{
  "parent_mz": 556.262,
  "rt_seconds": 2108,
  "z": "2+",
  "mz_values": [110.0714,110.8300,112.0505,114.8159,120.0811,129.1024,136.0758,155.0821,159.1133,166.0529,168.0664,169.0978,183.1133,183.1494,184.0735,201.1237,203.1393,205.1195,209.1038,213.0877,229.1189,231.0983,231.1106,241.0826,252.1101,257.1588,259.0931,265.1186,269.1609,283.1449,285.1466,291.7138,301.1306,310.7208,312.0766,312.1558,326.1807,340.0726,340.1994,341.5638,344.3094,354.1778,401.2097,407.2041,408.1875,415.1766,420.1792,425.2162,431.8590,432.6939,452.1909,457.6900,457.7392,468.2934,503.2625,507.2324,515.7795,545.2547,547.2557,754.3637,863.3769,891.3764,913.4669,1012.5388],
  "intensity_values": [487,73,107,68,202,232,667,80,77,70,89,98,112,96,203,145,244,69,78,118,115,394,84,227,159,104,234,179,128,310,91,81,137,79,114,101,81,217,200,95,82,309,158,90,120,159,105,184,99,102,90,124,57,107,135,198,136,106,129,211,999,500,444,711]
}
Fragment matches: 203.1393 y2 +AL, 340.1994 y3 +H, 503.2625 y4 +Y, 754.3637 y6 +NH, 259.0931 b2 +EE, 241.0826 b2-H2O, 891.3764 b7-H2O, 231.0983 a2, 547.2557 precursor-H2O++, 415.1766 int(NHY), 110.0714 H immonium, 136.0758 Y immonium
Match: EEVNHYHAL (confident)
Mods: none
Molecular formula: C49H70N14O16
Calculated monoisotopic mass: 1110.5094 Da
Backbone bonds with an ion: 5 of 8
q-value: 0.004
Source protein: 2-acylglycerol O-acyltransferase 3 (MOGAT3, Q86VF5)
Taxon: Homo sapiens
Residues the ladder does not order: N4-H5, A8-L9

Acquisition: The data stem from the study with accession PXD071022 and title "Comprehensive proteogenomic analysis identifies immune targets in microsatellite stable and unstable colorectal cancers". The sample material stems from Homo sapiens. The sample: material: primary tumor tissue (colon); clinical group: colorectal adenocarcinoma; extract: HLA class I peptides (W6/32 immunoprecipitation). Data were acquired on peptides that had not been treated with a protease. The peptides were measured on Orbitrap Ascend.